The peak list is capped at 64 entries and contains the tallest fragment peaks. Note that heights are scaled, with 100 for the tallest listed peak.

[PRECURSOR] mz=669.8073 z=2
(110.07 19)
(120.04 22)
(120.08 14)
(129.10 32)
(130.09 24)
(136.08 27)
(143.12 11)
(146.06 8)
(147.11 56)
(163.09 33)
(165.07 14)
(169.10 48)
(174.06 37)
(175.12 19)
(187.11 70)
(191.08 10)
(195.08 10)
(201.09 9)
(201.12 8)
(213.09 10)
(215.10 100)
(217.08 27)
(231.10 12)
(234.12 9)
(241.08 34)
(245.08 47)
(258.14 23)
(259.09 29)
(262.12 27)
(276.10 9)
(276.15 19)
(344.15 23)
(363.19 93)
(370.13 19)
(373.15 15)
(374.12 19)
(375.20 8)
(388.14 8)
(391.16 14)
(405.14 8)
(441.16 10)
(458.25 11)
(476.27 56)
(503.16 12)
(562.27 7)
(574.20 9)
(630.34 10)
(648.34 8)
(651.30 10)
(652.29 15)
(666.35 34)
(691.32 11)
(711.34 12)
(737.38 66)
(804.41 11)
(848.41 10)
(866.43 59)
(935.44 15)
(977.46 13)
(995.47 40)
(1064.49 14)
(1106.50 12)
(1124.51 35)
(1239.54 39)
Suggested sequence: VDEEEAW[Trp->Kynurenin]ISEK
Estimated confidence: 0.90
Other contenders: none found
Modifications: oxidation to kynurenine on W7
Molecular formula: C57H87N13O24
Calculated monoisotopic mass: 1337.5987 Da
Precursor error: +1.0 ppm
Cleavages seen: 10 of 10
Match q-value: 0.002
Neutral mass: 1337.600 Da
Labelled peaks:
- 129.10: y1-18
- 130.09: y1-17
- 147.11: y1
- 187.11: a2
- 201.09: int(EA)
- 201.12: int(IS)
- 215.10: b2
- 217.08: int(SE)
- 231.10: int(EE-28)
- 234.12: int(AW[Trp->Kynurenin]-28)
- 241.08: int(EE-18)
- 245.08: int(DE)
- 258.14: y2-18
- 259.09: int(EE)
- 262.12: int(AW[Trp->Kynurenin])
- 276.15: y2
- 344.15: b3
- 363.19: y3
- 370.13: int(EEE-18)
- 373.15: int(EAW[Trp->Kynurenin]-18)
- 374.12: int(DEE)
- 375.20: int(AW[Trp->Kynurenin]I)
- 388.14: int(EEE)
- 391.16: int(EAW[Trp->Kynurenin])
- 476.27: y4
- 503.16: int(DEEE)
- 648.34: y5-18
- 666.35: y5
- 737.38: y6
- 848.41: y7-18
- 866.43: y7
- 977.46: y8-18
- 995.47: y8
- 1106.50: y9-18
- 1124.51: y9
- 1239.54: y10

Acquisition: Organisms in this study: Spodoptera frugiperda and Trichoplusia ni. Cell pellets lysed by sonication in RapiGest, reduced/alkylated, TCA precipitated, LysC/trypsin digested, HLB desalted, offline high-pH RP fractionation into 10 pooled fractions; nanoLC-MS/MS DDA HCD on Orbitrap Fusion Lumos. Digest: trypsin. Multiply charged fragments may be listed at their singly charged m/z, since the data were charge-deconvoluted.